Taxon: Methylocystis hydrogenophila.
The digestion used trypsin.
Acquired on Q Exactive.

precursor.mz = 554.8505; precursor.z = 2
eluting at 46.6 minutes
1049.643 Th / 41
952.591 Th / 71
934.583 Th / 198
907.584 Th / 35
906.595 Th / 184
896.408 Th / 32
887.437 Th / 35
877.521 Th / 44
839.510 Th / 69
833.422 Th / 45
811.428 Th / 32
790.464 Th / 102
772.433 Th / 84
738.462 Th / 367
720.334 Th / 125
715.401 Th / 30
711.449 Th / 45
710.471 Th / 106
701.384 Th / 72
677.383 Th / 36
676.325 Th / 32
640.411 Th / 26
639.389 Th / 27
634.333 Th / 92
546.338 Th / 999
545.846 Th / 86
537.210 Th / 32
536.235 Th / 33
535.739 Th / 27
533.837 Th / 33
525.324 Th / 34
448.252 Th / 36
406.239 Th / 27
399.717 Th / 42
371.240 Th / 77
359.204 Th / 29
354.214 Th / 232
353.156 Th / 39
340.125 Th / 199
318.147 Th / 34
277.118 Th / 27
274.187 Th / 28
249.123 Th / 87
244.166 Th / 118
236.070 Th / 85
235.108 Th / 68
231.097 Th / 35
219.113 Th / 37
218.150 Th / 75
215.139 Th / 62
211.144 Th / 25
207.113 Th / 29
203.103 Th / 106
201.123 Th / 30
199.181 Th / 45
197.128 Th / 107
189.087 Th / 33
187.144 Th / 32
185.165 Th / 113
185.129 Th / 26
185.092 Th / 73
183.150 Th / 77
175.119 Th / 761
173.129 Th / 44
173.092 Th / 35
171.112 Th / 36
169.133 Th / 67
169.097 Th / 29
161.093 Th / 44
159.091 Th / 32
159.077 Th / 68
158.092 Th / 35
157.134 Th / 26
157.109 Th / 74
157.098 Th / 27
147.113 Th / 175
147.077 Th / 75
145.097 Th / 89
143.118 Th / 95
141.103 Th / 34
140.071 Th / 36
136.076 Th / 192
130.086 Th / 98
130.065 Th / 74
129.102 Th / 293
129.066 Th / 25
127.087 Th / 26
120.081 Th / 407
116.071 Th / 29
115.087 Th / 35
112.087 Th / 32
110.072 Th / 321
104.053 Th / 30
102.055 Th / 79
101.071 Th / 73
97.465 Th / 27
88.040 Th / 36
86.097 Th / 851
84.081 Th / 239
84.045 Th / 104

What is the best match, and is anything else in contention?
RLQALGVPVR
Confidence in the match: 99%

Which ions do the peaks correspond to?
imm. Q-NH3 at 84.045, imm. L/I at 86.097, imm. Q at 101.071, imm. R-NH3 at 112.087, y1-H2O at 157.109, y1-NH3 at 158.092, y1 at 175.119, y2 at 274.187, y3-NH3 at 354.214, y3 at 371.240, p-H2O++ at 545.846, p-NH3++ at 546.338, b6 at 639.389, y6 at 640.411, a7 at 710.471, y7 at 711.449, b7 at 738.462, y8 at 839.510, b9 at 934.583, y9 at 952.591

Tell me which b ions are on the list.
b6, b7 and b9.

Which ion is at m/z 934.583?
At m/z 934.583: b9, corresponding to the first 9 residues (RLQALGVPV), charge 1+.